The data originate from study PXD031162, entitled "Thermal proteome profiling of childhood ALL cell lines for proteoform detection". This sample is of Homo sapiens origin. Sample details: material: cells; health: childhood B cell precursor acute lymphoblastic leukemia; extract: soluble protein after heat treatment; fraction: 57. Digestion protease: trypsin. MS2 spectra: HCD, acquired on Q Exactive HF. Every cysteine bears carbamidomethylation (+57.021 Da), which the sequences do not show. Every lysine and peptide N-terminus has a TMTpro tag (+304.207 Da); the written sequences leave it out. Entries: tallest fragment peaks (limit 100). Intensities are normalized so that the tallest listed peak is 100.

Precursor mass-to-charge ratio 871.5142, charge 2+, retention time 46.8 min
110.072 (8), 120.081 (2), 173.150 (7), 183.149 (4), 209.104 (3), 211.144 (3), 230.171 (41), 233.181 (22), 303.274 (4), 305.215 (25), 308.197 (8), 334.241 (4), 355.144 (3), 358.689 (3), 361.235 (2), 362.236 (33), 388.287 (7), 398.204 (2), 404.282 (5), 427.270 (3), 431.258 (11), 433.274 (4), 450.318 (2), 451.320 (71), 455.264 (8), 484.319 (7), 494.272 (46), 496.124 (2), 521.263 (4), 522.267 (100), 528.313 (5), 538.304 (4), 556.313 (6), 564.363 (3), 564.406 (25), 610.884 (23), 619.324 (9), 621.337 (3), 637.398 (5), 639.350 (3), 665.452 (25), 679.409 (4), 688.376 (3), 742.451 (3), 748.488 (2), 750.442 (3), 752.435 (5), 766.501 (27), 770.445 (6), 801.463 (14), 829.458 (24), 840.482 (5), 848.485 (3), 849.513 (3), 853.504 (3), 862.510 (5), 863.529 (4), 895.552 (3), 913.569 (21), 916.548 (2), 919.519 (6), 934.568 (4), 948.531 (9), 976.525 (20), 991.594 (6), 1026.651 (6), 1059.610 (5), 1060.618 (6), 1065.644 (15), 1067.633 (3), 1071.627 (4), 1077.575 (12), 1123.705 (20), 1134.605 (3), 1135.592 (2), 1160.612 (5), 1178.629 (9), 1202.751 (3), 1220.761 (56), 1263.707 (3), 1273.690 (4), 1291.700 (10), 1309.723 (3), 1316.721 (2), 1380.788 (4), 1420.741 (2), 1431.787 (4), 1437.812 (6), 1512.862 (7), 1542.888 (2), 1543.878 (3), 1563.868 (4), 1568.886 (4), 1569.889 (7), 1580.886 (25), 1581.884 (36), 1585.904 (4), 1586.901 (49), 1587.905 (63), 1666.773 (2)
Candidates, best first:
  GCPPLFTTLK - 0.99
Modifications: only the fixed ones
Calculated monoisotopic mass: 1741.0094 Da
Precursor error: +2.6 ppm
Intensity explained: 58%
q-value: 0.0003
From protein: N-alpha-acetyltransferase 16, NatA auxiliary subunit (NAA16, Q6N069)
Position in protein: 321-330
Assignments: {"120.081": "immonium F", "183.149": "PL-CO internal", "211.144": "PL internal", "305.215": "tag ion", "308.197": "PPL internal", "334.241": "a1+", "355.144": "CPP internal", "362.236": "b1+", "451.320": "y1+", "455.264": "PPLF internal", "494.272": "a2+", "522.267": "b2+", "556.313": "PPLFT internal", "564.406": "y2+", "610.884": "y8++", "619.324": "b3+", "665.452": "y3+", "748.488": "y4-H2O+", "766.501": "y4+", "801.463": "a5+", "829.458": "b5+", "862.510": "prec-H2O++", "895.552": "y5-H2O+", "913.569": "y5+", "948.531": "a6+", "976.525": "b6+", "1026.651": "y6+", "1077.575": "b7+", "1123.705": "y7+", "1160.612": "b8-H2O+", "1178.629": "b8+", "1202.751": "y8-H2O+", "1220.761": "y8+", "1263.707": "a9+", "1273.690": "b9-H2O+", "1291.700": "b9+", "1380.788": "y9+"}